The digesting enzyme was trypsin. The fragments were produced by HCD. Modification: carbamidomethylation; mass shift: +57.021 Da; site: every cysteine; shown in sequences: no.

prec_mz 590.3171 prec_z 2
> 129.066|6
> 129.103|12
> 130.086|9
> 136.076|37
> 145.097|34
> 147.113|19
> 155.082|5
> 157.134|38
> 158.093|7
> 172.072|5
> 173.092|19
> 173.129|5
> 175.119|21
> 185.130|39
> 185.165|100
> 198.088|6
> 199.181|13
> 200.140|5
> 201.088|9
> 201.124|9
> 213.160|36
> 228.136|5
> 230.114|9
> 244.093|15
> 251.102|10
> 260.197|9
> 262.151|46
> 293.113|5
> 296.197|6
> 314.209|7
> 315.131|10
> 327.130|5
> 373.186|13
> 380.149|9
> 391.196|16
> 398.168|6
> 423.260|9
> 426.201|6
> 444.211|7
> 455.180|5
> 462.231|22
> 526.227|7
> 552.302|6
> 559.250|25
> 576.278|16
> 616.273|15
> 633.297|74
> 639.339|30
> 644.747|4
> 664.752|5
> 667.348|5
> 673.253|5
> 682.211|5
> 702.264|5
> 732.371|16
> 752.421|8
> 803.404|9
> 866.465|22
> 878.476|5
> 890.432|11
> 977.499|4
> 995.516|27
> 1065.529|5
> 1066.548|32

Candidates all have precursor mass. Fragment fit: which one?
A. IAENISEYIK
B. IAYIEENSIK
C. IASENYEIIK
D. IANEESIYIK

Option A.

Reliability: 99%
Annotated peaks: 129.103 y1-H2O, 130.086 y1-NH3, 136.076 immonium Y, 147.113 y1, 157.134 a2, 185.130 b2, 260.197 y2, 315.131 int. AEN, 380.149 int. SEY, 423.260 y3, 444.211 int. ENIS, 552.302 y4, 639.339 y5, 752.421 y6, 866.465 y7, 977.499 y8-H2O, 995.516 y8, 1066.548 y9